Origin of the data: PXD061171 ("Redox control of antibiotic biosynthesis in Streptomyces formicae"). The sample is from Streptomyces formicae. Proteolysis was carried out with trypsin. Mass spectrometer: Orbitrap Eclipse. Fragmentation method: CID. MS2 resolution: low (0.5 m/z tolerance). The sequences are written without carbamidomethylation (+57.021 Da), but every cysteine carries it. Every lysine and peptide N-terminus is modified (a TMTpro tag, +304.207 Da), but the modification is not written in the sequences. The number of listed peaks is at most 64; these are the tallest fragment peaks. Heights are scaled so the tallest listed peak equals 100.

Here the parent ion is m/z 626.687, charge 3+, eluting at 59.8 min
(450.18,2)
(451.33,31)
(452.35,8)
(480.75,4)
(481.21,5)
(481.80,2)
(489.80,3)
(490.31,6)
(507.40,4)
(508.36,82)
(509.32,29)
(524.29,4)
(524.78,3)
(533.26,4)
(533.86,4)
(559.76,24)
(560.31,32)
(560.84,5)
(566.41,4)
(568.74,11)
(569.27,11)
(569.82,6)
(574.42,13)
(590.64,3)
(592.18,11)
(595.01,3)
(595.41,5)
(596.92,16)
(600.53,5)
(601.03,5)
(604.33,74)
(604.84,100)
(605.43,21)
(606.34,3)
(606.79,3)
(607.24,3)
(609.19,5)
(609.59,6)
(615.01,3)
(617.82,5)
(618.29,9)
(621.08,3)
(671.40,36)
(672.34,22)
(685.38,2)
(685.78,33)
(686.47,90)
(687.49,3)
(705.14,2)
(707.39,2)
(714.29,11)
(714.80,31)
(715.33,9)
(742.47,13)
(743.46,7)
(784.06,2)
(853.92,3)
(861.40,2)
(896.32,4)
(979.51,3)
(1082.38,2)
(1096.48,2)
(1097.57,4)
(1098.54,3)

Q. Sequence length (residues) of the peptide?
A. 13 residues long.

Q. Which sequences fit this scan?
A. ETTAGTLSAAYGK
Match confidence: 0.99

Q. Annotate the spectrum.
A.
ion	m/z
y2	508.36
b10^2	604.33
y3	671.40
b11^2	685.78
y1	451.33
b12^2	714.80
y2 isotope	509.32
b9-H2O^2	559.76
y4	742.47
b9^2	568.74
b3-H2O	618.29
y1 isotope	452.35
y4 isotope	743.46
b4	707.39

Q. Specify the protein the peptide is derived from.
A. Putative ABC transporter integral membrane protein (KY5_3311c, A0A291Q9F4), residues 601 to 613.

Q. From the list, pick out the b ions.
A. b4, b9, b10, b11 and b12.